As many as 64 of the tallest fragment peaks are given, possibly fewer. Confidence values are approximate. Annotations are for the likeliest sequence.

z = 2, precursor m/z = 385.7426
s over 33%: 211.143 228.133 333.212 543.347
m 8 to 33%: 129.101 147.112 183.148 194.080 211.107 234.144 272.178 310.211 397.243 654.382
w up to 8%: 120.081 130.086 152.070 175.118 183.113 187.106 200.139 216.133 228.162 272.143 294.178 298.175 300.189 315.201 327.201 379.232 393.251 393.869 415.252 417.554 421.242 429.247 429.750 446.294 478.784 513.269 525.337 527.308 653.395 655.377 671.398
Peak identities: 147.11 is y1; 234.14 is y2; 333.21 is y3; 446.29 is y4; 543.35 is y5; 272.18 is y5²⁺; 671.40 is y6; 228.13 is b2; 129.10 is y1-H2O; 130.09 is y1-NH3; 216.13 is y2-H2O; 315.20 is y3-H2O; 525.34 is y5-H2O; 653.40 is y6-H2O; 654.38 is y6-NH3; 327.20 is y6-H2O²⁺; 211.11 is b2-NH3; 421.24 is b4-NH3; 200.14 is a2; 183.15 is int PI-CO; 187.11 is int VS; 211.14 is int PI; 300.19 is int IVS; 310.21 is int PIV; 397.24 is int PIVS
Leading candidate: VQPIVSK (99%)
Bond coverage: 6 of 6
Neutral mass: 769.471 Da

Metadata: The biological source of the sample is Caenorhabditis elegans. Proteins were subjected to digestion with trypsin. Mass spectrometer: Orbitrap Exploris 480. Fragmentation method: HCD.